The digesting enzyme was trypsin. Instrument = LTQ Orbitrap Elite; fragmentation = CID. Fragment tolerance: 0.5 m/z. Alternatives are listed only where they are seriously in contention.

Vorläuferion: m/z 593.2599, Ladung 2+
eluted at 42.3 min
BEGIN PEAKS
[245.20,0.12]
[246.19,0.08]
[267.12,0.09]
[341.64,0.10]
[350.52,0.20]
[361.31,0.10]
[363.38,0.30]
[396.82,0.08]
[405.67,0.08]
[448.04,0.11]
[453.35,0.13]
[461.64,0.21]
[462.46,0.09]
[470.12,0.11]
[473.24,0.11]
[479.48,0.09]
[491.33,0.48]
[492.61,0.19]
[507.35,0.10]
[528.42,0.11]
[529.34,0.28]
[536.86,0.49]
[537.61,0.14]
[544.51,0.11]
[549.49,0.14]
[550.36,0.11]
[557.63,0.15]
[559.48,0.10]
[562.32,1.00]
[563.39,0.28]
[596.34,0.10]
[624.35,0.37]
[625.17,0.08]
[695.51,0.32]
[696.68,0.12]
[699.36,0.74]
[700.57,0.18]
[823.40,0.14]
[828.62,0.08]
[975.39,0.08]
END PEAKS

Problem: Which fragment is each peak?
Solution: 363.38 y3 +TSR, 491.33 y4 +Q, 562.32 y5 +A, 699.36 y6 +H, 350.52 y6^2, 828.62 y7 +E, 479.48 y8^2 +E, 536.86 y9^2 +D, 624.35 b5, 695.51 b6 +A, 823.40 b7 +Q, 245.20 y2-17, 473.24 y4-18, 405.67 y7-18^2, 596.34 a5, 563.39 y5 13C, 625.17 b5 13C, 696.68 b6 13C

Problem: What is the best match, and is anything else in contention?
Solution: (ac)-ADEEHAQTSR, 0.99

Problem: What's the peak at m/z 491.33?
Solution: The peak at m/z 491.33 comes from y4, that is, the last 4 residues (QTSR), charge 1+.

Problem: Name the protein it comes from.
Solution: RanBD1 domain-containing protein (CFC21_104627, A0A9R1MAT5, Triticum aestivum), residues 2 to 11; it is shared, with other genes numbering 5.

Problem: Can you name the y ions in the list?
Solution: y3, y4, y5, y6, y7, y8 and y9.